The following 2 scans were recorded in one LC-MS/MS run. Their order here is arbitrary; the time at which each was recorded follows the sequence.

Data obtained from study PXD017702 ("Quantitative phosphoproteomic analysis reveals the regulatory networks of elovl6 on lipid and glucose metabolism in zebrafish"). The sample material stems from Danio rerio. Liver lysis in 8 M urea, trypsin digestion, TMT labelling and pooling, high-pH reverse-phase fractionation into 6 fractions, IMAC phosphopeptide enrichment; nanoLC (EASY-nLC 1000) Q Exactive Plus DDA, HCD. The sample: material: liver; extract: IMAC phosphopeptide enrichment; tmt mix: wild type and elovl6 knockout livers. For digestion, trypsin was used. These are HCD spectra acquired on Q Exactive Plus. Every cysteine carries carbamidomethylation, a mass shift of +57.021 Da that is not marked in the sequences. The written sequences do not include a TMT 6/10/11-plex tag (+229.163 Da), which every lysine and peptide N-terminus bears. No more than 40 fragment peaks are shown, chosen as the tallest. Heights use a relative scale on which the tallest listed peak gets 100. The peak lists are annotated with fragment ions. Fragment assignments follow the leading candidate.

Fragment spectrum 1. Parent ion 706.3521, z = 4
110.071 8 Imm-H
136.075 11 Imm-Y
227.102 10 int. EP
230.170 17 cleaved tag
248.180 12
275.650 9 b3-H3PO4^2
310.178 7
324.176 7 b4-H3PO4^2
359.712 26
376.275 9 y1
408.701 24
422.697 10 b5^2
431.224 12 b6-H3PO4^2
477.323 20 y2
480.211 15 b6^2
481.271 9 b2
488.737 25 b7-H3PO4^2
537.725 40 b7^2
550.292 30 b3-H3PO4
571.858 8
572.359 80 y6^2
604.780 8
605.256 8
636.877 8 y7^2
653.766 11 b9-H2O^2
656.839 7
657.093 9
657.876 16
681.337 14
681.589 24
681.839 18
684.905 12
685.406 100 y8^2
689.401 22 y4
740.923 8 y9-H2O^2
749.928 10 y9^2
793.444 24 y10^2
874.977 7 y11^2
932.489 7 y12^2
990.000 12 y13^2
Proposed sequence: NHS(ph)PVDDYSEPEPKPDTK - 0.99
Retention time: 24.7 min

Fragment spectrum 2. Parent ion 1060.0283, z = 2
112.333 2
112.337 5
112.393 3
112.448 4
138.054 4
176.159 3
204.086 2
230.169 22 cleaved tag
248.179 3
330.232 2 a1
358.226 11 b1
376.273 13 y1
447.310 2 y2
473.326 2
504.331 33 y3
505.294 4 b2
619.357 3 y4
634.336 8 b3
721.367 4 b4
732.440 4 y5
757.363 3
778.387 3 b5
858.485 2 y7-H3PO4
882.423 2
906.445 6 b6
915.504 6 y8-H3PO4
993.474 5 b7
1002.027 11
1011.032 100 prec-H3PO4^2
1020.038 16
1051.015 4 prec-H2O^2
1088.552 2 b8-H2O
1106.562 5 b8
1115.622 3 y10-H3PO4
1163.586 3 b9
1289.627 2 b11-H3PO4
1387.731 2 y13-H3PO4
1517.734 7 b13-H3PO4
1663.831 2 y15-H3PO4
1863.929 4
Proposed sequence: QFESGQSLGGS(ph)LDGAK - 0.99
Retention time: 35.4 min